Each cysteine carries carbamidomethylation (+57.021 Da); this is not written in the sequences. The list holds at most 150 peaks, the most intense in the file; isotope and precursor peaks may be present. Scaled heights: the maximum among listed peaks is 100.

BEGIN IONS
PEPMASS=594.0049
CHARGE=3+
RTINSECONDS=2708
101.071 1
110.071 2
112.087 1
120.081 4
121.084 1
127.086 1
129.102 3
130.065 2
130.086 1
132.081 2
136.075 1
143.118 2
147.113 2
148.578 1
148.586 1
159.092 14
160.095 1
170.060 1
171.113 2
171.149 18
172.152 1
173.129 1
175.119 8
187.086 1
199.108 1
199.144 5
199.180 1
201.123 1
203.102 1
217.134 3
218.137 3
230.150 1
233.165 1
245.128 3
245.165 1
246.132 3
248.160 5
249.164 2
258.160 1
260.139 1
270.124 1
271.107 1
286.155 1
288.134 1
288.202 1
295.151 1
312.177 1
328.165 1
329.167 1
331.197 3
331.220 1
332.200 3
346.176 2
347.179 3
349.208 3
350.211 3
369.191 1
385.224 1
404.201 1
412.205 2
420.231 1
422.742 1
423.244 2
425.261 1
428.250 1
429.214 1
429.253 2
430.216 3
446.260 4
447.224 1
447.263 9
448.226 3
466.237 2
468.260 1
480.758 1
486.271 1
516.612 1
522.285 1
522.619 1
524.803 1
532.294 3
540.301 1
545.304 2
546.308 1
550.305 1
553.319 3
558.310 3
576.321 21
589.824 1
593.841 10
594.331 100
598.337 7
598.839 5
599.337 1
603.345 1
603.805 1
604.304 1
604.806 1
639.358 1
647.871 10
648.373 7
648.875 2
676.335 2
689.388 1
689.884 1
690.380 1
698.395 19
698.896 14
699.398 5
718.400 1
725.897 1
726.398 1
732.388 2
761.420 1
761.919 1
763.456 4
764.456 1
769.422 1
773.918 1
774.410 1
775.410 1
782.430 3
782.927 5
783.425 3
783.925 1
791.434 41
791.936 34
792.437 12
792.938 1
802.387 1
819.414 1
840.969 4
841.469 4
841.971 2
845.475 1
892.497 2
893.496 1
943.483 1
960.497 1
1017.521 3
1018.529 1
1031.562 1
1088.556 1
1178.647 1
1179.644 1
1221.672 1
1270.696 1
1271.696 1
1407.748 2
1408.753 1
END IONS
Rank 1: VVWTVFREPIQLHR (confidence 0.99)
PTMs: none; Molecular formula: C84H130N24O19; Theoretical neutral mass: 1778.9944 Da; Explained intensity: 49%; From protein: Carbonic anhydrase 4 (CA4, P22748); Measured neutral mass: 1778.993 Da
Marked peaks:
imm. Q 101.071
imm. H 110.071
imm. R-NH3 112.087
imm. F 120.081
imm. F isotope 121.084
imm. W 159.092
imm. W isotope 160.095
a2 171.149
a2 isotope 172.152
int TV-CO 173.129
y1 175.119
b2 199.144
int TV 201.123
int VW-CO 258.160
int WT-CO 260.139
int WT-H2O 270.124
int VW 286.155
int WT 288.134
y2-NH3 295.151
y2 312.177
b3 385.224
y3 425.261
b4-H2O 468.260
b4 486.271
y8++ 524.803
y4 553.319
y9-NH3++ 589.824
y9++ 598.337
y9++ isotope 598.839
y9++ 2nd isotope 599.337
y10-NH3++ 639.358
y10++ 647.871
y10++ isotope 648.373
y10++ 2nd isotope 648.875
y11-H2O++ 689.388
y11-NH3++ 689.884
y11-NH3++ isotope 690.380
y11++ 698.395
y11++ isotope 698.896
y11++ 2nd isotope 699.398
y6 763.456
y6 isotope 764.456
y12-H2O++ 782.430
y12-NH3++ 782.927
y12-NH3++ isotope 783.425
y12-NH3++ 2nd isotope 783.925
y12++ 791.434
y12++ isotope 791.936
y12++ 2nd isotope 792.437
y12++ 3rd isotope 792.938
y13++ 840.969
y13++ isotope 841.469
y13++ 2nd isotope 841.971
y7 892.497
y7 isotope 893.496
y9-NH3 1178.647
y9-NH3 isotope 1179.644
Likely co-fragmented peptide: VAGDIESLLDR (2+, m/z 594.32): b2 171.113, y5 603.345, y6 732.388, y7 845.475, y8 960.497, y9 1017.521, y10 1088.556

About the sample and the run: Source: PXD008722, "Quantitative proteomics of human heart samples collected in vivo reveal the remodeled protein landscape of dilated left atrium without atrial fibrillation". Sample from Homo sapiens. Tissue homogenized, TCA precipitated, reduced/alkylated, Lys-C/trypsin in-solution digest, C18 SepPak desalting, high-pH reversed-phase prefractionation into 12 fractions; nano-LC C18 1 h gradient, Q Exactive HF, positive ESI, data-dependent Top12 HCD. The sample: material: right atrium biopsy; clinical group: mitral valve regurgitation; fraction: 6. Cleavage enzyme: trypsin. Precursor fragmentation: HCD.